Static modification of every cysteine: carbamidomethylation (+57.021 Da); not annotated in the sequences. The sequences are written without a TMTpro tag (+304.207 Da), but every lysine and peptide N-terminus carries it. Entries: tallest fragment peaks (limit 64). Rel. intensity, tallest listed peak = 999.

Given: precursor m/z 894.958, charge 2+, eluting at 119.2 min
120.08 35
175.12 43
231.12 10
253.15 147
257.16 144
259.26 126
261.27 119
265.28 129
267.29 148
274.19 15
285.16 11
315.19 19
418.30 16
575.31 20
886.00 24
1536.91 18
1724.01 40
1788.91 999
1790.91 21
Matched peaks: y1 +R 175.12; y2 +V 274.19; y5 +VSD 575.31; b1 +I 418.30; y2-NH3 257.16; p 1788.91; imm. F 120.08
Putative peptide: IGTSFSMADVSDVR (0.90)
Formula: C70[13C]7H126N18[15N]2O26S; Share of listed intensity explained: 61%; Cleavages seen: 4 of 13; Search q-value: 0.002; Precursor neutral mass: 1787.901 Da

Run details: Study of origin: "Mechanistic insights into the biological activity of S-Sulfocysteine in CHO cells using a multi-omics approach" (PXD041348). Taxon: Cricetulus griseus. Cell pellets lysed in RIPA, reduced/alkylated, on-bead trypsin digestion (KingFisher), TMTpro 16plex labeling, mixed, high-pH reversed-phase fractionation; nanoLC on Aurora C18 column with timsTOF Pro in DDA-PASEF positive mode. Recorded for this sample: run type: fraction series; strain: CHO-K1 GS; material: cells; extract: tryptic peptides, high pH reversed-phase fraction; fraction: fraction 3. Enzyme: trypsin. The spectra were recorded on timsTOF Pro.